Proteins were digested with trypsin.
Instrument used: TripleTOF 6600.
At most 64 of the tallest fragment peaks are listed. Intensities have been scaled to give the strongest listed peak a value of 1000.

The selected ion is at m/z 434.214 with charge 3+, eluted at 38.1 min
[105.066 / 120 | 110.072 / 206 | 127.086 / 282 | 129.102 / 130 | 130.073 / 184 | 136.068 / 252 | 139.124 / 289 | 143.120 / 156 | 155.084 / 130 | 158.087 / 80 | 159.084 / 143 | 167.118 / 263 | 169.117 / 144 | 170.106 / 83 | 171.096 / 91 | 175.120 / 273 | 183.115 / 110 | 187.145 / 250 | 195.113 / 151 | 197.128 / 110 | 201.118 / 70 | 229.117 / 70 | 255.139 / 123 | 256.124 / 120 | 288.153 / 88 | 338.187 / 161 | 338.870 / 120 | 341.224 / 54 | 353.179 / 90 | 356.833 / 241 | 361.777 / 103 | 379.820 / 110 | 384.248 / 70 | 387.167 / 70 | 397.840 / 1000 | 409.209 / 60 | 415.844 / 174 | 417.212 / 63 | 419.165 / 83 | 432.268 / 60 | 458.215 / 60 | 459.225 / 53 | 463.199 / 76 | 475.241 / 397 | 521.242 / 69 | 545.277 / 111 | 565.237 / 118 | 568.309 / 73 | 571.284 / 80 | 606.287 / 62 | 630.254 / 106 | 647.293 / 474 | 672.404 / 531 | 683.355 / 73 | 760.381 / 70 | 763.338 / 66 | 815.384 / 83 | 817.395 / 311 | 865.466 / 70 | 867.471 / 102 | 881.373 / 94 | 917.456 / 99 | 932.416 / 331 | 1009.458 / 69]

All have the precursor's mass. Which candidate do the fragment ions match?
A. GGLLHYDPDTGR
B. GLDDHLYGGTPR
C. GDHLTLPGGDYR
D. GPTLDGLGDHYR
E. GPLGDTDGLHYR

D. Ion types: b and y; matched: 3 for A, 1 for B, 2 for C, 10 for D and 5 for E.

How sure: 99%
Fragment matches:
mz,ion
175.120,y1
338.187,y2
475.241,y3
647.293,y5
760.381,y6
817.395,y7
409.209,y7++
932.416,y8
155.084,b2
256.124,b3
458.215,y3-NH3
630.254,y5-NH3
127.086,a2
110.072,H immonium